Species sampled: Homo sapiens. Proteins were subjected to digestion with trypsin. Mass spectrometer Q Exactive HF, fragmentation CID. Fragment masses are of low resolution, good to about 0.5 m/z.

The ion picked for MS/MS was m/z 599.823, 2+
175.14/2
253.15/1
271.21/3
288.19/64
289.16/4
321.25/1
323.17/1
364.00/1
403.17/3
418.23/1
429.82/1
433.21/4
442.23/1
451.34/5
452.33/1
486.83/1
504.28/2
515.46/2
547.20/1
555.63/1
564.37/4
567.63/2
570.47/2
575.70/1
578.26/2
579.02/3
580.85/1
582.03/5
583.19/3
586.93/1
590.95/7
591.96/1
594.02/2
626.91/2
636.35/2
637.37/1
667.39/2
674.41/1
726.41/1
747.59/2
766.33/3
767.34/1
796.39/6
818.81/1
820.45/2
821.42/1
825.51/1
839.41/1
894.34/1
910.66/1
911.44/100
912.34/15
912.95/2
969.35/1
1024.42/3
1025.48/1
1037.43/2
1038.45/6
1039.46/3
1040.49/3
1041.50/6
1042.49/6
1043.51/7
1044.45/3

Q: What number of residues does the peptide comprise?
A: Residues: 7.

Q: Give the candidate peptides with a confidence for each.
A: [TMTpro]-QAYEDLR
Probability correct: 95%

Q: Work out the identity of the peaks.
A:
mz,ion
271.21,y2-NH3
288.19,y2
403.17,y3
433.21,b1
504.28,b2
590.95,precursor-H2O^2
667.39,b3
766.33,y6
767.34,y6 isotope
796.39,b4
911.44,b5
912.34,b5 isotope
1024.42,b6
1025.48,b6 isotope

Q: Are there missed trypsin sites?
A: There are none.